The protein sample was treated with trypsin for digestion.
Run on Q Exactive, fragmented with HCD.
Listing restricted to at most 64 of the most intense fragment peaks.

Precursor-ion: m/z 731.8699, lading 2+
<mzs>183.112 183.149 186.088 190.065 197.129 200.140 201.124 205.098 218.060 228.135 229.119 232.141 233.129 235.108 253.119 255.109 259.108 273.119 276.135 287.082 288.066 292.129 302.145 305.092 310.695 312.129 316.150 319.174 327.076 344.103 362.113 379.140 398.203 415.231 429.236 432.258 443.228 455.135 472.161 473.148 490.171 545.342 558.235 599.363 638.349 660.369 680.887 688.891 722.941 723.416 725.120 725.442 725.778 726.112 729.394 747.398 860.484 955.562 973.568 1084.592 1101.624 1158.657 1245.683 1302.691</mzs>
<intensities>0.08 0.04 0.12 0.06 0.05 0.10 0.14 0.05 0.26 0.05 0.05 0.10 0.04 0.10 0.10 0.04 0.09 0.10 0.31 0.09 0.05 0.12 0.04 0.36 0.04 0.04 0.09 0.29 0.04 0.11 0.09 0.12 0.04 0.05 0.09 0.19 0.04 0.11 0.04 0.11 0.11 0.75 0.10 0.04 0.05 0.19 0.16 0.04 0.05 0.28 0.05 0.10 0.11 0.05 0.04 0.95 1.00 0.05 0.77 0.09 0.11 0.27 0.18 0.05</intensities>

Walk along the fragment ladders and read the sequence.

The precursor sits at m/z 731.8699 with charge 2+, so the neutral mass is 1461.725 Da.

Start at 19.018 (water plus a proton) and follow the y series from the C-terminus:
y2 232.141: +213.123 = maybe G + R, or N + V; order not shown
y3 319.174: +87.033 = S
y4 432.258: +113.084 = L/I
y5 545.342: +113.084 = L/I
y6 660.369: +115.027 = D
y7 747.398: +87.029 = S
y8 860.484: +113.086 = L/I
y9 973.568: +113.084 = L/I
y10 1101.624: +128.056 = Q
y11 1158.657: +57.033 = G
y12 1245.683: +87.026 = S
Beyond the last y ion, up to the whole peptide (MH+): 217.05 = maybe C(+57.02) + G; order not shown

b ladder as read from the N-terminus, with a proton (1.007) as the base:
b2 218.060: +217.053 = maybe C(+57.02) + G; order not shown
b3 305.092: +87.032 = S
b4 362.113: +57.021 = G
b5 490.171: +128.058 = Q

Combined: <gap 217.053>SGQLLSDLLS<gap 213.123>. These steps give only the mass of each gap. L is written for L/I.

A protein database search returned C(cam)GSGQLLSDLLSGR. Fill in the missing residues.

The gap of 217.053 is C(cam)G, calculated 217.052.
The gap of 213.123 is GR, calculated 213.123.
The whole peptide comes to 1461.725 Da, against 1461.725 measured.

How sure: 90%
Alternatives: C(cam)GSGQLLSDLISGR - 5%
Fragment ions (best match): 183.11 internal-LS-18 | 186.09 internal-GQ | 190.07 a2 | 201.12 internal-LS | 218.06 b2 | 229.12 internal-DL | 232.14 y2 | 255.11 internal-SGQ-18 | 273.12 internal-SGQ | 287.08 b3-18 | 302.15 y3-17 | 305.09 b3 | 316.15 internal-LSD | 319.17 y3 | 344.10 b4-18 | 362.11 b4 | 415.23 y4-17 | 429.24 internal-LLSD | 432.26 y4 | 472.16 b5-18 | 473.15 b5-17 | 490.17 b5 | 545.34 y5 | 660.37 y6 | 729.39 y7-18 | 747.40 y7 | 860.48 y8 | 955.56 y9-18 | 973.57 y9 | 1084.59 y10-17 | 1101.62 y10 | 1158.66 y11 | 1245.68 y12